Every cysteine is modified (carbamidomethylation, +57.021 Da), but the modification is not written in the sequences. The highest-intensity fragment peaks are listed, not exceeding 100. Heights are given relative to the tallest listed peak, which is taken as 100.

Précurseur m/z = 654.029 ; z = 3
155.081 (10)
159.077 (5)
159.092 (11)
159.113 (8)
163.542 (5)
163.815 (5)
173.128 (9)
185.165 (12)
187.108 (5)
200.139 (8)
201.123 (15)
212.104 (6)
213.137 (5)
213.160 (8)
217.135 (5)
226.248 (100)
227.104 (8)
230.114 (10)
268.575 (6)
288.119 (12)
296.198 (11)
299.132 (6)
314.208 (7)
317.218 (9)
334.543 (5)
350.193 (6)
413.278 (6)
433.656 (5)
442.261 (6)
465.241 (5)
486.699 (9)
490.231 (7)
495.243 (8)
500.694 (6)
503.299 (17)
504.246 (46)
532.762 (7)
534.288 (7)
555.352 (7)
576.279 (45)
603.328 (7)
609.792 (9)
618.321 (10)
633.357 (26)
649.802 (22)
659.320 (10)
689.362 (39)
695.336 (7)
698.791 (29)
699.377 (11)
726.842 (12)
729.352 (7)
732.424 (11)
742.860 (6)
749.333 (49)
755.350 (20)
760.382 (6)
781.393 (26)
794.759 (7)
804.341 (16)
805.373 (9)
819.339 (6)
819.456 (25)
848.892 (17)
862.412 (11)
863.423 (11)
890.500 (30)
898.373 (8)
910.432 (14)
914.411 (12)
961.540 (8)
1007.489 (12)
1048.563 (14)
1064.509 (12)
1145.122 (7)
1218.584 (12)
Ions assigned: y5 at 534.288, y6 at 633.357, y7 at 732.424, y8 at 819.456, y9 at 890.500, y10 at 961.540, y11 at 1048.563, b2 at 201.123, b3 at 314.208, b4 at 413.278, b6 at 555.352, b3-H2O at 296.198, a2 at 173.128
Assignment: LSLVAASAAQSAASVVQTGTK
Certainty: 0.99
Other candidates: none in contention
Chemical formula: C83H146N24O30
Explained intensity: 18%
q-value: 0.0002
Neutral mass: 1959.065 Da

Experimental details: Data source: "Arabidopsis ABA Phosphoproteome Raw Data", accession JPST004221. The biological source of the sample is Arabidopsis thaliana. Conditions of this sample: strain: Col-0; genotype: wild type; material: shoot; treatment: abscisic acid (ABA); dose: 50 µM; time: 90 min; extract: phosphopeptide enrichment (HAMMOC). The proteins underwent trypsin digestion. Which instrument and fragmentation? Q Exactive and HCD.